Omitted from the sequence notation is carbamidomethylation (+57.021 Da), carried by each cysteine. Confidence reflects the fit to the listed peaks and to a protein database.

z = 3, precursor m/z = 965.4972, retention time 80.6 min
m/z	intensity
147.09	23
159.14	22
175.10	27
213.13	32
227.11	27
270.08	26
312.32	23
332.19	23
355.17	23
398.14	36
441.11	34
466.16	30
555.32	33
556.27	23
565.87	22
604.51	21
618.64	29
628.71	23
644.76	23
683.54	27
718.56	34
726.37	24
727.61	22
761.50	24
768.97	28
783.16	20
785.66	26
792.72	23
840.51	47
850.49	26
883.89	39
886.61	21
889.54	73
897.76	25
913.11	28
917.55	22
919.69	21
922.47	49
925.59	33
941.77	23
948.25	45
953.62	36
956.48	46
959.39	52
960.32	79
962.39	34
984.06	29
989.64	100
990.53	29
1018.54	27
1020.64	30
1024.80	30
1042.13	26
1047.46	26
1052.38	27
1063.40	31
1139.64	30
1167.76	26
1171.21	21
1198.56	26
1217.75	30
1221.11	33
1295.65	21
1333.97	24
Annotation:
* 175.10 = y(1) +R
* 718.56 = y(6)
* 989.64 = y(9) +GDV
* 1217.75 = y(11) +DI
* 1042.13 = y(20)(2+)
* 1221.11 = y(24)(2+)
* 1333.97 = y(26)(2+) +PE
* 889.54 = y(26)(3+)
* 953.62 = b(19)(2+)
* 1139.64 = b(23)(2+)
* 1020.64 = b(11)-17
* 990.53 = y(9) M+1
Candidates, best first:
  IDPETGQAGPADKLAVNDIGDVTLTLDR	strong, 90%
Molecular formula: C123H204N34O46
Precursor error: +1.0 ppm
Explained intensity: 24%
Cleavages seen: 8 of 27
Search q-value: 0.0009
Source protein: Sulfate adenylyltransferase subunit 1 (cysN, A9W4X1)
Protein's organism: Methylorubrum extorquens
Measured neutral mass: 2893.470 Da

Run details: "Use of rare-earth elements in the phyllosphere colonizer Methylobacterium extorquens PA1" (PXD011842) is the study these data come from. The sample is from Methylorubrum extorquens PA1. Sample details: strain: PA1; material: bacterial cells; setting: in planta (Arabidopsis thaliana phyllosphere). The peptides result from digestion with trypsin. Fragment spectra were generated by HCD and measured on Orbitrap Fusion. Fragment masses are of low resolution, good to about 0.5 m/z.